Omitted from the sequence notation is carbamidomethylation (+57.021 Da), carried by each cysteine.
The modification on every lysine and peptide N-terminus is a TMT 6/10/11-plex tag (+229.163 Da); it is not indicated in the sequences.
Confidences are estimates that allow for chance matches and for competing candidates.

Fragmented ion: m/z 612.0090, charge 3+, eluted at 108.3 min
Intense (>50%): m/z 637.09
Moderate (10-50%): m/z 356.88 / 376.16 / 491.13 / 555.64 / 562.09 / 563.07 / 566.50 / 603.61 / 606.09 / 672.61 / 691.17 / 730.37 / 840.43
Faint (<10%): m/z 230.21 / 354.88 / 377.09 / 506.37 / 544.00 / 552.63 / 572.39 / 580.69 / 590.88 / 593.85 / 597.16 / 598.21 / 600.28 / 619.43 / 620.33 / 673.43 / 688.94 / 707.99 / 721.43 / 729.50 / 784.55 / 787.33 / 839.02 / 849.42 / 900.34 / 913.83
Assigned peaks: 376.16 -> y1, 562.09 -> y2, 691.17 -> y3, 787.33 -> b5, 900.34 -> b6, 572.39 -> b8^2, 637.09 -> b9^2, 730.37 -> b10^2, 606.09 -> parent-18^3, 377.09 -> y1 M+1
Leading candidate: QISTQLDQEWK (99%)
Monoisotopic mass: 1833.0038 Da
Bonds covered: 5 of 10
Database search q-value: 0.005
Residues whose order the peaks leave open: Q1-Q5, D7-Q8

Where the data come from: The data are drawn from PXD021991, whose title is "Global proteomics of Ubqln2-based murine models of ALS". Species in the dataset: Homo sapiens and Mus musculus. The sample: material: hippocampus; tmt channels: Ubqln2 knockout and wild type littermates mixed; method: TMT10-plex SPS-MS3, Orbitrap Fusion; fraction: 6. Peptides were generated by digestion with trypsin. Fragmentation method: CID. Fragment m/z values are accurate only to about 0.5.